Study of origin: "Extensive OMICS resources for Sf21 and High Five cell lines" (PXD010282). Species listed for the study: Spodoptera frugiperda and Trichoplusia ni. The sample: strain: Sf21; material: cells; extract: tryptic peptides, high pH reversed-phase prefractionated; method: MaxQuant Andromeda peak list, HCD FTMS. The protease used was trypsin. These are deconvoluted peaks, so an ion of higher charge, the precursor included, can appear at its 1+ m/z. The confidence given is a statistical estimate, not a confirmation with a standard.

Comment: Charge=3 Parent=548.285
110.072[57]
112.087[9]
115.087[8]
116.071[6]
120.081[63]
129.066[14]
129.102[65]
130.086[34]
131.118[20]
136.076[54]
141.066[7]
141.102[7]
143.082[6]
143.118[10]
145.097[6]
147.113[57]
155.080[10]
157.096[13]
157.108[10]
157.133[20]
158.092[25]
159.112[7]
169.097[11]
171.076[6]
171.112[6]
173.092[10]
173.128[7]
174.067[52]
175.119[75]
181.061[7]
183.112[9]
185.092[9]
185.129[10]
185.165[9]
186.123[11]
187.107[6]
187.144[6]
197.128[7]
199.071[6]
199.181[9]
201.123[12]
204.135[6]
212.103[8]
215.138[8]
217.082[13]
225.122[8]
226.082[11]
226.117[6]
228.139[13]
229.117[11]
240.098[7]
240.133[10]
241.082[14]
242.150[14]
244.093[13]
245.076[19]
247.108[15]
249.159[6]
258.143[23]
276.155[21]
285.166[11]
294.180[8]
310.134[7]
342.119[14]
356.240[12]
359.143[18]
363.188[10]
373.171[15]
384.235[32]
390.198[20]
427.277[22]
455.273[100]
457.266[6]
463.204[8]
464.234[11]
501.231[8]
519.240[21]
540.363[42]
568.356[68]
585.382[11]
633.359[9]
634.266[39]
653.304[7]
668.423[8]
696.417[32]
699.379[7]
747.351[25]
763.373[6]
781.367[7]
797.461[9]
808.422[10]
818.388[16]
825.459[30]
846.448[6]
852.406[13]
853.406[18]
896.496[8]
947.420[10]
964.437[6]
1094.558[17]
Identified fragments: 112.087 [imm. R-NH3], 129.102 [y1-H2O], 130.086 [y1-NH3], 147.113 [y1], 228.139 [b4++], 258.143 [y2-H2O], 276.155 [y2], 285.166 [b2], 356.240 [a3], 373.171 [y3-NH3], 384.235 [b3], 390.198 [y3], 427.277 [a4], 455.273 [b4], 501.231 [y4-H2O], 519.240 [y4], 540.363 [a5], 568.356 [b5], 634.266 [y5], 668.423 [a6], 696.417 [b6], 747.351 [y6], 797.461 [a7], 818.388 [y7], 825.459 [b7], 896.496 [b8]
Suggested sequence: RQVALQEALDENEK
Match probability: 0.99
Explained intensity: 43%
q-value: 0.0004
Protein: Geminin (LOC118269270, A0A2H1W4I7)
Position in protein: 93-106
Measured neutral mass: 1641.833 Da